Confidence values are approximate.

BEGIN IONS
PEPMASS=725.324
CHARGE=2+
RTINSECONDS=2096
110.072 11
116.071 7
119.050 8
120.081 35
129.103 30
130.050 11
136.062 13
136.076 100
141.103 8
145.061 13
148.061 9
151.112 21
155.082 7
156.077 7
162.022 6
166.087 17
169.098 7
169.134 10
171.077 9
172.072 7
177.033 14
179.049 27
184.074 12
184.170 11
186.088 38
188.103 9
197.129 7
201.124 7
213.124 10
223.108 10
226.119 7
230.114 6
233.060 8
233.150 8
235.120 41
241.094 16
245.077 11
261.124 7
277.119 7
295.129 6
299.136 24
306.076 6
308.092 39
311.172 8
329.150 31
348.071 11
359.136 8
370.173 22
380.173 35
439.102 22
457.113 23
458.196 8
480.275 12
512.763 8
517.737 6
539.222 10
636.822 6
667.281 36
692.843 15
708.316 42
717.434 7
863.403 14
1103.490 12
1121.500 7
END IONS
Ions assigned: 110.072 Imm-H, 120.081 Imm-F, 136.076 Imm-Y, 166.087 y1, 311.172 internal-PVN, 329.150 y2, 517.737 b10^2+, 539.222 b5, 667.281 b6, 863.403 b8, 1103.490 b11-H2O, 1121.500 b11
Peptide: ASEHNQPVNGSYF
Certainty: firm
Alternatives: none close
Modifications: none | Monoisotopic mass: 1448.6321 Da | Backbone bonds with an ion: 6 of 12 | Order not fixed by the main ion series: A1-N5, P7-V8, N9-G10

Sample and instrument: In terms of species, the sample is from Mus musculus. Peptides analyzed as is, no protease digest. The fragmentation method was HCD.